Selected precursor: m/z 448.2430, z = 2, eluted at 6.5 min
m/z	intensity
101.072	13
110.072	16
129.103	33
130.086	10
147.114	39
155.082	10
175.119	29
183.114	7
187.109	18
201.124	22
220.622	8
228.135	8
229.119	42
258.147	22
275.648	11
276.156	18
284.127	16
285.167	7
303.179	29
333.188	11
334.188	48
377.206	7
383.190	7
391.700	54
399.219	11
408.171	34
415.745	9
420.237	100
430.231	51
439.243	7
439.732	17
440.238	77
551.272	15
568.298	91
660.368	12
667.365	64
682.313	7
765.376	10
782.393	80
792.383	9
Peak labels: 175.119 = y1 +R; 303.179 = y2 +Q; 440.238 = y3 +H; 568.298 = y4 +Q; 667.365 = y5 +V; 334.188 = y5^2; 782.393 = y6 +D; 391.700 = y6^2; 229.119 = b2 +LD; 285.167 = y2-H2O; 551.272 = y4-NH3; 765.376 = y6-NH3; 383.190 = y6-NH3^2; 201.124 = a2; 439.243 = precursor-H2O^2; 439.732 = precursor-NH3^2; 228.135 = int VQ; 101.072 = immonium Q; 110.072 = immonium H
Possible peptides:
- LDVQHQR, probability 99%
Mods: none
Chemical formula: C37H62N14O12
Calculated mass: 894.4672 Da
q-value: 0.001
Source protein: Spore germination YpeB (DEACI_0389, A0A8S0WE16)
Location: 38-44
Stretches of unproven order: none

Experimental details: Organism of origin: Acididesulfobacillus acetoxydans. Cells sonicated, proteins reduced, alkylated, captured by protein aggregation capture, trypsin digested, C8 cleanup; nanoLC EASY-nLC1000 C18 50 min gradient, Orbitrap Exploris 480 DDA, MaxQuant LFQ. The digesting enzyme was trypsin. Fragment spectra were generated by HCD and measured on Orbitrap Exploris 480.